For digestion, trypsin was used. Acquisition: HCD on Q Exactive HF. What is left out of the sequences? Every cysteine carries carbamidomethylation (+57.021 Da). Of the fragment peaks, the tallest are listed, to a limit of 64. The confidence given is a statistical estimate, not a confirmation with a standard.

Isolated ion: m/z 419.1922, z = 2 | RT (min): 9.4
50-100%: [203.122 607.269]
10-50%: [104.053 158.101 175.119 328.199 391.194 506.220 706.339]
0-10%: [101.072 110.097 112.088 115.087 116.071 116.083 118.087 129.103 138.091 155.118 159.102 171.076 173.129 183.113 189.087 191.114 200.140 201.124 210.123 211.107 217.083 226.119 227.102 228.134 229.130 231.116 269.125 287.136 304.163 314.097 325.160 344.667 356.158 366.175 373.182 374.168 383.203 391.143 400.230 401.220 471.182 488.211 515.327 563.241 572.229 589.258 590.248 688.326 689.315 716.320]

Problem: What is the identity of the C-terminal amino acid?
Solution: R, arginine.

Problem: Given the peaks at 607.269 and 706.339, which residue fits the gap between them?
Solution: A residue mass of 99.068, that of valine (V), matches the observed gap of 99.070.

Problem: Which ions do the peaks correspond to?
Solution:
ion	m/z
y(1)	175.12
y(2)	304.16
y(3)	391.19
y(4)	506.22
y(5)	607.27
y(6)	706.34
b(2)	231.12
y(2)-NH3	287.14
y(3)-H2O	373.18
y(3)-NH3	374.17
y(4)-H2O	488.21
y(5)-H2O	589.26
y(5)-NH3	590.25
y(6)-H2O	688.33
y(6)-NH3	689.32
y(6)-H2O^2	344.67
a(2)	203.12
internal VT-CO	173.13
internal VT-H2O	183.11
internal TD-CO	189.09
internal VT	201.12
internal TD	217.08
immonium M	104.05
immonium R-NH3	112.09

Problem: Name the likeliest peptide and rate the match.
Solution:
#1 MVTDSER: 0.99

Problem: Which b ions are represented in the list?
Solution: b2.

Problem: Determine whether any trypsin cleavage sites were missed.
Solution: No, none.

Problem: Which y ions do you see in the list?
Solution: y1, y2, y3, y4, y5 and y6.

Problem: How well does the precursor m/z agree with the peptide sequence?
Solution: m/z calculated: 419.1922. Resulting error: 0.0 ppm.